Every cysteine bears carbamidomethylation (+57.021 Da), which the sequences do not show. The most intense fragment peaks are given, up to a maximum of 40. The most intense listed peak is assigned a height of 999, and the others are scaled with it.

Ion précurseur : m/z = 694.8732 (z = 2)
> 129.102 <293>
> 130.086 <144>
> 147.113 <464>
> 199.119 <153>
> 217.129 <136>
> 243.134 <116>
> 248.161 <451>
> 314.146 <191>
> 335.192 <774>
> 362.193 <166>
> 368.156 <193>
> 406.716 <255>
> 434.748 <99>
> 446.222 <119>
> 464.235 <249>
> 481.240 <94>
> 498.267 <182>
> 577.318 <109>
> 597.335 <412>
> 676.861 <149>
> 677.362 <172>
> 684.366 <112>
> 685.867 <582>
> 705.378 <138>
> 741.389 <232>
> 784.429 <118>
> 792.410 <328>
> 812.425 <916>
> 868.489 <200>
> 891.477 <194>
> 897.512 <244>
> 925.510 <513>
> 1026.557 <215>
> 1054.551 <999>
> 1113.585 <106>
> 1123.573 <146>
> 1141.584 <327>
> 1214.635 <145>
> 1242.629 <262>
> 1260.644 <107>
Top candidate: KHPKT[Phospho]AKLQ[Deamidated]EK [highly likely, 90%]
Modified residues: phosphorylation on T5 and deamidation on Q9 | Elemental formula: C58H102N17O20P | Mass error: +6.8 ppm | Explained intensity: 21% | Cleavages seen: 4 of 10 | Observed mass: 1387.732 Da | Order not shown by the fragments: P3-Q9
Fragment assignments: 147.113 -> y(1) | 1123.573 -> y(9) | 1260.644 -> y(10) | 1113.585 -> b(9) | 1242.629 -> b(10) | 129.102 -> y(1)-H2O | 130.086 -> y(1)-NH3 | 1214.635 -> a(10) | 685.867 -> parent-H2O++

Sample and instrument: Experimental condition: run type: standard; material: synthetic phosphopeptide library; library pool: 2. The sample consists of synthetic peptides.